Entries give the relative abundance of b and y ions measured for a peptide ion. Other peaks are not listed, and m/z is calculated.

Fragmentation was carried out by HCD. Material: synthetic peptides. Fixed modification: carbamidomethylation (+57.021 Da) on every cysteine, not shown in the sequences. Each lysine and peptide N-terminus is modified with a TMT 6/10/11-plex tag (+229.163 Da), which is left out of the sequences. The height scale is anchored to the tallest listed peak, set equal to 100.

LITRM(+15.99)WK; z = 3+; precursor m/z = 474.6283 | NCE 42
[
281.681 (2.0) (y2++)
343.254 (97.0) (b1)
357.247 (36.0) (b4++)
376.276 (100.0) (y1)
456.338 (71.0) (b2)
557.386 (27.0) (b3)
562.355 (54.0) (y2)
]

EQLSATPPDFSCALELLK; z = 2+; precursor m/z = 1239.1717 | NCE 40
[
359.213 (64.0) (b1)
376.276 (94.0) (y1)
487.271 (99.0) (b2)
489.360 (48.0) (y2)
600.355 (62.0) (b3)
602.444 (44.0) (y3)
687.387 (89.0) (b4)
731.486 (28.0) (y4)
758.425 (80.0) (b5)
809.939 (16.0) (y12++)
844.570 (17.0) (y5)
859.472 (100.0) (b6)
915.608 (14.0) (y6)
1075.638 (10.0) (y7)
1162.670 (13.0) (y8)
1168.605 (11.0) (b9)
1309.739 (12.0) (y9)
1424.766 (6.0) (y10)
1521.818 (16.0) (y11)
1618.871 (34.0) (y12)
]

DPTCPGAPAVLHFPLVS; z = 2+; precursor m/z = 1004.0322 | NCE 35
[
345.197 (41.0) (b1)
415.255 (19.0) (y4)
562.324 (15.0) (y5)
703.328 (43.0) (b4)
723.374 (65.0) (b12++)
783.411 (11.0) (y15++)
796.908 (30.0) (b13++)
845.435 (9.0) (b14++)
857.402 (14.0) (b6)
901.977 (13.0) (b15++)
928.440 (100.0) (b7)
1096.529 (27.0) (b9)
1195.598 (51.0) (b10)
1308.682 (78.0) (b11)
]

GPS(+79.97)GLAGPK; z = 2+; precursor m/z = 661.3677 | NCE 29
[
287.192 (64.0) (b1)
376.276 (18.0) (y1)
384.244 (5.0) (b2)
473.328 (50.0) (y2)
518.276 (2.0) (y8++)
530.350 (87.0) (y3)
551.243 (23.0) (b3)
601.387 (82.0) (y4)
608.264 (4.0) (b4)
714.471 (14.0) (y5)
721.348 (27.0) (b5)
771.493 (100.0) (y6)
792.385 (26.0) (b6)
849.407 (11.0) (b7)
1035.544 (5.0) (y8)
]

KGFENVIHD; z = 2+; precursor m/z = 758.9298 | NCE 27
[
271.104 (100.0) (y2)
384.188 (17.0) (y3)
460.784 (3.0) (b4++)
483.256 (2.0) (y4)
517.805 (17.0) (b5++)
567.340 (71.0) (b6++)
587.428 (5.0) (b1)
597.299 (3.0) (y5)
623.882 (94.0) (b7++)
692.411 (67.0) (b8++)
791.518 (2.0) (b3)
920.561 (4.0) (b4)
930.432 (2.0) (y8)
1034.604 (6.0) (b5)
1133.672 (18.0) (b6)
1246.756 (32.0) (b7)
]

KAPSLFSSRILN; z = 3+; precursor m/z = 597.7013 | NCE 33
[
133.061 (33.7) (y1)
246.145 (18.1) (y2)
294.218 (50.6) (b1++)
329.736 (100.0) (b2++)
378.263 (10.8) (b3++)
421.779 (59.0) (b4++)
515.330 (9.6) (y4)
551.855 (62.6) (b6++)
587.428 (19.3) (b1)
595.371 (36.1) (b7++)
602.362 (7.2) (y5)
638.887 (12.0) (b8++)
658.465 (9.6) (b2)
689.394 (25.3) (y6)
716.937 (9.6) (b9++)
773.479 (9.6) (b10++)
836.462 (27.7) (y7)
949.547 (7.2) (y8)
1036.579 (12.0) (y9)
1133.631 (24.1) (y10)
1204.668 (6.0) (y11)
]

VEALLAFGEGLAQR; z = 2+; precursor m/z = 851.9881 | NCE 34
[
175.119 (53.0) (y1)
329.239 (76.0) (b1)
374.215 (12.0) (y3)
458.281 (83.0) (b2)
487.299 (12.0) (y4)
529.318 (75.0) (b3)
544.320 (69.0) (y5)
642.402 (100.0) (b4)
730.384 (29.0) (y7)
755.486 (79.0) (b5)
826.524 (84.0) (b6)
877.453 (56.0) (y8)
948.490 (80.0) (y9)
973.592 (25.0) (b7)
1030.613 (12.0) (b8)
1061.574 (69.0) (y10)
1159.656 (37.0) (b9)
1174.658 (35.0) (y11)
1216.677 (19.0) (b10)
1245.695 (51.0) (y12)
1329.762 (18.0) (b11)
1374.738 (79.0) (y13)
1400.799 (7.0) (b12)
1528.857 (8.0) (b13)
]

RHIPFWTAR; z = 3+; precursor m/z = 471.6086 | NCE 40
[
175.119 (98.0) (y1)
193.639 (18.0) (b1++)
246.156 (12.0) (y2)
262.169 (38.0) (b2++)
318.711 (11.0) (b3++)
347.204 (26.0) (y3)
367.237 (21.0) (b4++)
386.271 (72.0) (b1)
389.206 (4.0) (y6++)
440.771 (24.0) (b5++)
523.330 (22.0) (b2)
533.283 (64.0) (y4)
533.811 (10.0) (b6++)
584.335 (4.0) (b7++)
636.414 (9.0) (b3)
680.352 (58.0) (y5)
777.404 (100.0) (y6)
880.535 (8.0) (b5)
890.488 (9.0) (y7)
1027.547 (7.0) (y8)
]

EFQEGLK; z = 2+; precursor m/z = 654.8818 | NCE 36
[
359.213 (100.0) (b1)
376.276 (74.0) (y1)
489.360 (15.0) (y2)
506.281 (41.0) (b2)
546.381 (80.0) (y3)
634.340 (48.0) (b3)
675.424 (50.0) (y4)
763.382 (56.0) (b4)
803.482 (30.0) (y5)
820.404 (39.0) (b5)
933.488 (39.0) (b6)
950.551 (74.0) (y6)
]